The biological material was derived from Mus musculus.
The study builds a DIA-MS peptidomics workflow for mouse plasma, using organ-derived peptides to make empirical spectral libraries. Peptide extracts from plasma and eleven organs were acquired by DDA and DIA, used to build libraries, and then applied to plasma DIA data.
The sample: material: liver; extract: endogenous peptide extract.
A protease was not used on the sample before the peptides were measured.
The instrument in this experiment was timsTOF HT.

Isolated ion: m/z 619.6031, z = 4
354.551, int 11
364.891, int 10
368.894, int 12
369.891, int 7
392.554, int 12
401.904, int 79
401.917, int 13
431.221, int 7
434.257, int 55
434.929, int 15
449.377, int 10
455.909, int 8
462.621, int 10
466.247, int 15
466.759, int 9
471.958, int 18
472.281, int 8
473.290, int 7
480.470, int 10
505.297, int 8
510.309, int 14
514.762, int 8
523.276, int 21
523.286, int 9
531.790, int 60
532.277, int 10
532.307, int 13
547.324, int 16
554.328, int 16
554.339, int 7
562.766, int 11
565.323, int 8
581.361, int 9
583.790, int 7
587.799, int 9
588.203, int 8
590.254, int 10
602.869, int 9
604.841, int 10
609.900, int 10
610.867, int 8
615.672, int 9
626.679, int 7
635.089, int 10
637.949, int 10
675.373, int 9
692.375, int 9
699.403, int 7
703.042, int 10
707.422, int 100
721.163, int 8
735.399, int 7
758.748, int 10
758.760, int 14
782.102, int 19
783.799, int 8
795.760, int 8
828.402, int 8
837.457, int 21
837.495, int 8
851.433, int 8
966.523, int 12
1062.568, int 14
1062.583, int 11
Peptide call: PKRKKQDQPPPLPQQQQHLAL
How sure: fairly confident, 90%
Modifications: none
Chemical formula: C110H183N35O30
Cleavages seen: 6 of 20
Order not shown by the fragments: P1-Q8, P13-Q14, Q15-A20
Marked peaks: 837.46 is y7, 1062.57 is y9, 531.79 is y9^2, 505.30 is b8^2, 401.90 is b10^3, 434.26 is b11^3, 707.42 is b12^2, 471.96 is b12^3, 782.10 is b20^3, 692.38 is y6-NH3, 523.28 is y9-NH3^2